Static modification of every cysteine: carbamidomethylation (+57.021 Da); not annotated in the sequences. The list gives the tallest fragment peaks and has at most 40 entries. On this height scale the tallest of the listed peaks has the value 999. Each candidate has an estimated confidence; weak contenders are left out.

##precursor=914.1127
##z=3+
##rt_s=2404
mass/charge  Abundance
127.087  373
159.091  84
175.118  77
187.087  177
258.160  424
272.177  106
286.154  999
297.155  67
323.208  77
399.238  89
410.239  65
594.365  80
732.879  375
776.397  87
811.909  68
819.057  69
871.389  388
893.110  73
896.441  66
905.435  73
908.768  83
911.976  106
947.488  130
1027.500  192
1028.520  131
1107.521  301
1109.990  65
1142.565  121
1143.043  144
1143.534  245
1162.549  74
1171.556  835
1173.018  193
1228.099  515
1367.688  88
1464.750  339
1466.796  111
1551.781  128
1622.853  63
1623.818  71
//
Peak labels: 286.154 -> b2; 1171.556 -> y22(2+); 1228.099 -> y23(2+); 258.160 -> a2; 871.389 -> y7; 732.879 -> y13(2+); 1464.750 -> y13; 1107.521 -> y20(2+); 1027.500 -> b20(2+); 1143.043 -> y21(2+); 947.488 -> y18(2+); 1551.781 -> y14; 1142.565 -> y10; 911.976 -> y17(2+); 399.238 -> b3; 1367.688 -> y12; 776.397 -> y14(2+); 159.091 -> imm. W; 594.365 -> int PPKGTI; 323.208 -> int PPK; 175.118 -> y1; 1162.549 -> y22-18(2+); 811.909 -> y15(2+); 410.239 -> int SPPK
Best match: VWLGACCASLASPPKGTIPSGEYYR
How sure: very high
PTMs: only the fixed ones
Molecular formula: C122H186N32O36S2
Observed mass: 2739.316 Da

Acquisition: Sample conditions: run type: standard. Precursors were fragmented using HCD. No biological sample was used; the peptides were synthesised.